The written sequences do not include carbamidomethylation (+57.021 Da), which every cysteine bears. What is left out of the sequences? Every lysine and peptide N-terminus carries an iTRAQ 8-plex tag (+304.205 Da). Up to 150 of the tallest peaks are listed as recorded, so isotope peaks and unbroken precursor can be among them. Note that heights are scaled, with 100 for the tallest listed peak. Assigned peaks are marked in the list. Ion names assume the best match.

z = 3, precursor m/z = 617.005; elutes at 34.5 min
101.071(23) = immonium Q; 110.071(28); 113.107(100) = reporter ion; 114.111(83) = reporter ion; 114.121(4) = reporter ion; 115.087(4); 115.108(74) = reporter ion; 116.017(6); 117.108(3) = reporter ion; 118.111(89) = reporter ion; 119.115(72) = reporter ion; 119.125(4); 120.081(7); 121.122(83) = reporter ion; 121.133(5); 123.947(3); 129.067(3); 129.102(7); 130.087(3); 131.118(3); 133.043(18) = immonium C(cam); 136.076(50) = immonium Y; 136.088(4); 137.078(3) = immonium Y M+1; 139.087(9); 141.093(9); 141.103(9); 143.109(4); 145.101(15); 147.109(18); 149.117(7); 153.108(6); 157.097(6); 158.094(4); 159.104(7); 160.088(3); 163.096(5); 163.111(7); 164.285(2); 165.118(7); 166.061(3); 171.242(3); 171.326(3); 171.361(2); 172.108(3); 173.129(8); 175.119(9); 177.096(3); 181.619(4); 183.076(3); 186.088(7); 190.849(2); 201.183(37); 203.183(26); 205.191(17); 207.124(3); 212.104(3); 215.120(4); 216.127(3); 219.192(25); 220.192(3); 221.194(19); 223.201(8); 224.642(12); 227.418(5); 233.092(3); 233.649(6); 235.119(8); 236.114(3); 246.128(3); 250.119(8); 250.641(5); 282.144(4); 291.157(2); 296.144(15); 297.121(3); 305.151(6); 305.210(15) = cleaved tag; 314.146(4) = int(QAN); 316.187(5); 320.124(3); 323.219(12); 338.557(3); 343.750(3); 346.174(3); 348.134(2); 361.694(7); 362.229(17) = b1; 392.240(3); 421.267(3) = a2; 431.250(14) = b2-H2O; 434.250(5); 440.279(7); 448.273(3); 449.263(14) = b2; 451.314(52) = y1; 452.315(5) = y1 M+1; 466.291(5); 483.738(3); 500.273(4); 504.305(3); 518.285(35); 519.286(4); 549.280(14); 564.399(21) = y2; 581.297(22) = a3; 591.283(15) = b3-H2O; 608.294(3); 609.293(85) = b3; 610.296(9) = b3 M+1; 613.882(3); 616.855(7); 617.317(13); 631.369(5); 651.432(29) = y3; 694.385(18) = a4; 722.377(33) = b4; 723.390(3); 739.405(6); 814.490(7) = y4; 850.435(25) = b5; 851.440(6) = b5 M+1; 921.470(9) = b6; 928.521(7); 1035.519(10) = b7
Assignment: GSCIQANYSLK 99%
Mods: only the fixed ones; Chemical formula: C66[13C]14H133N21[15N]2O24S; Theoretical neutral mass: 1848.0025 Da; Backbone bonds with an ion: 10 of 10; Precursor neutral mass: 1847.993 Da

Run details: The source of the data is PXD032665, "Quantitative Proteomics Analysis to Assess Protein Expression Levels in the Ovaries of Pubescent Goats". Sample organism: Capra hircus. Experimental condition: strain: Anhui white goat; material: ovary; itraq mix: prepubertal and pubertal ovaries. Enzyme: trypsin. The data come from Q Exactive HF.